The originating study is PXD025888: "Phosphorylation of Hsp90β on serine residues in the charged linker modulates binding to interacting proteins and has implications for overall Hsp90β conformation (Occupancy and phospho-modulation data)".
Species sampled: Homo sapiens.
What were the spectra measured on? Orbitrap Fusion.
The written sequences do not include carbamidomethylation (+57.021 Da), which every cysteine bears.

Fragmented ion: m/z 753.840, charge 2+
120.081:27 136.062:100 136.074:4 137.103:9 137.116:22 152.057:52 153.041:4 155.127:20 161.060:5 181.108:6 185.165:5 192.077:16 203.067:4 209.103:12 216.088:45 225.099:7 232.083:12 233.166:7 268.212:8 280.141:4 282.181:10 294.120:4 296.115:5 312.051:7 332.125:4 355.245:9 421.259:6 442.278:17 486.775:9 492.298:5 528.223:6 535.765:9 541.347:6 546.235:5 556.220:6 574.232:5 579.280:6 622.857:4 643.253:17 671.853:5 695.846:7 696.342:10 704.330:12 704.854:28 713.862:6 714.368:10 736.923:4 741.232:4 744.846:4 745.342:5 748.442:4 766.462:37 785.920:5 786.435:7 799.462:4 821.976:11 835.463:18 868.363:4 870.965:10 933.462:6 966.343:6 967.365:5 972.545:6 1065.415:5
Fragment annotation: 155.127 (y1); 268.212 (y2); 355.245 (y3); 442.278 (y4); 541.347 (y5); 766.462 (y8); 933.462 (y9); 535.765 (y10(2+)); 579.280 (y11(2+)); 696.342 (y13(2+)); 203.067 (b2); 574.232 (b5); 741.232 (b6); 966.343 (b9); 1065.415 (b10); 137.116 (y1-18); 748.442 (y8-18); 972.545 (y10-98); 486.775 (y10-98(2+)); 332.125 (b3-18); 556.220 (b5-18); 643.253 (b6-98); 868.363 (b9-98); 546.235 (a5); 704.854 (precursor-98(2+)); 744.846 (precursor-18(2+)); 745.342 (precursor-17(2+)); 120.081 (immonium F)
Peptide call: DSFSHS[Phospho]PGAVSSLK[Label:13C(6)15N(2)]
Probability correct: 0.99
Also possible: nothing close
Molecular formula: C55[13C]6H96N15[15N]2O25P; Calculated mass: 1505.6643 Da; Explained intensity: 40%; Bond coverage: 11 of 13; From protein: WD repeat and coiled-coil-containing protein (WDCP, Q9H6R7); Position in protein: 685-698; Precursor neutral mass: 1505.665 Da; Stretches of unproven order: P7-A9